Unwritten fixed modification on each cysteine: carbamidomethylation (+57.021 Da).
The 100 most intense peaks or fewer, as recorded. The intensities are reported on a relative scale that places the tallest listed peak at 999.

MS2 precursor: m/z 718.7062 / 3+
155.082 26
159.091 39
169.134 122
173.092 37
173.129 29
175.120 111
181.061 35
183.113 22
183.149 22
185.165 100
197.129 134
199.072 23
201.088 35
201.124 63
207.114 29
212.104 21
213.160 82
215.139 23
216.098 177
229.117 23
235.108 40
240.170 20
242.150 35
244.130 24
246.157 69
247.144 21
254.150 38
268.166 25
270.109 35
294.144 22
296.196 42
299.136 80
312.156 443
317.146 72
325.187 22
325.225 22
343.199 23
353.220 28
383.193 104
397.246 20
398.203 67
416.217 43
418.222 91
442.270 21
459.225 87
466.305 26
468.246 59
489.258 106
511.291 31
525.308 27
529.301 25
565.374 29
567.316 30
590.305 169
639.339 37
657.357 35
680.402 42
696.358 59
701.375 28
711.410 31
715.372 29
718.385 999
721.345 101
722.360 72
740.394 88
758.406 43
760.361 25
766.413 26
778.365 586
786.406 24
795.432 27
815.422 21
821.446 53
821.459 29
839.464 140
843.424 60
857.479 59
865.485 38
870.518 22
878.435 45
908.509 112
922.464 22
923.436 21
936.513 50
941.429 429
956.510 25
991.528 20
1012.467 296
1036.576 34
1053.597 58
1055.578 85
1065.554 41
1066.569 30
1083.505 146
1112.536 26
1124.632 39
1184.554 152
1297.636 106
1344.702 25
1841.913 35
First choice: SQTVLQTVLTAAYGMTAGWR (99%)
Chemical formula: C95H152N26O29S
Calculated mass: 2153.0939 Da
Precursor mass error: +1.3 ppm
Explained intensity: 53%
Backbone bonds with an ion: 17 of 19
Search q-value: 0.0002
Protein's organism: Streptomyces rimosus
Measured neutral mass: 2153.097 Da
Identified fragments:
TA-H2O internal	155.082
Imm-W	159.091
TA internal	173.092
TV-CO internal	173.129
y1	175.120
TV-H2O internal	183.113
VL-CO internal	185.165
LT-H2O internal	197.129
b2-NH3	199.072
TV internal	201.124
AY-CO internal	207.114
VL internal	213.160
LT internal	215.139
b2	216.098
AY internal	235.108
LQ internal	242.150
TAA internal	244.130
b3-H2O	299.136
b3	317.146
LQT-H2O internal	325.187
LQT internal	343.199
b4-H2O	398.203
b4	416.217
y3	418.222
QTVL internal	442.270
y4	489.258
b5-H2O	511.291
b5	529.301
y5	590.305
b6	657.357
y6	721.345
b7-H2O	740.394
b7	758.406
y7-H2O	760.361
y7	778.365
b8-H2O	839.464
b8	857.479
y8	941.429
y9	1012.467
b10-H2O	1053.597
y10	1083.505
b11-H2O	1124.632
y11	1184.554
y12	1297.636

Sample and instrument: The material is from Streptomyces rimosus subsp. rimosus. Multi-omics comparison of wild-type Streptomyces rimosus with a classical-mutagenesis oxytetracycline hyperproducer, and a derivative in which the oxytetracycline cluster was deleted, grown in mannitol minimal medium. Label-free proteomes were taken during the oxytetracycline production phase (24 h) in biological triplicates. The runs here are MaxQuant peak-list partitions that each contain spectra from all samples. Sample conditions: material: cells. Proteolysis was carried out with trypsin. Instrument = Q Exactive HF. Fragments with a clear isotope pattern were recalculated as singly charged ions.